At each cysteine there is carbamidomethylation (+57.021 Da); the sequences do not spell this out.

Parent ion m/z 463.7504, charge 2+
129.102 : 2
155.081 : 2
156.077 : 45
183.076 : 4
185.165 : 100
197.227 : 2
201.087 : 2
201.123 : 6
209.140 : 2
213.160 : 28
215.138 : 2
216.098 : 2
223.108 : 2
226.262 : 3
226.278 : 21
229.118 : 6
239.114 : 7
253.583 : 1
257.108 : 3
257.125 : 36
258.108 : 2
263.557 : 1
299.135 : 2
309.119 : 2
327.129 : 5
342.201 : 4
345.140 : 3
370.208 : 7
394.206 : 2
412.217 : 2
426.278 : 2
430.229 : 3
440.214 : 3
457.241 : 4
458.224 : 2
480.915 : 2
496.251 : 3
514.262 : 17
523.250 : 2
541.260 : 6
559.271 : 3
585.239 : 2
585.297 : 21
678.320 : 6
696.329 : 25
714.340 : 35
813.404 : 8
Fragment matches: 156.077 [y1], 183.076 [internal-EA-H2O], 185.165 [a2], 201.087 [internal-EA], 201.123 [internal-SL], 213.160 [b2], 215.138 [internal-LT], 216.098 [internal-AGS], 229.118 [internal-VE], 239.114 [y2-H2O], 257.125 [y2], 258.108 [internal-EAG], 342.201 [b3], 345.140 [internal-EAGS], 370.208 [y3], 457.241 [y4], 496.251 [y5-H2O], 514.262 [y5], 585.297 [y6], 696.329 [y7-H2O], 714.340 [y7], 813.404 [y8]
Call: LVEAGSLTH 99%
Elemental formula: C40H67N11O14
Precursor mass error: -0.7 ppm
Intensity explained: 82%
Bond coverage: 8 of 8
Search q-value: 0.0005
Taxon: Chlamydomonas reinhardtii
Neutral mass: 925.486 Da
Termini: one end was not made by the enzyme

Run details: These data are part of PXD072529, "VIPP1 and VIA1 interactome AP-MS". Species in the dataset: Synechocystis sp. PCC 6803 and Chlamydomonas reinhardtii. Sample conditions: extract: co-immunoprecipitation eluate, in-gel trypsin digest. The sample was digested using trypsin. Fragmented using HCD.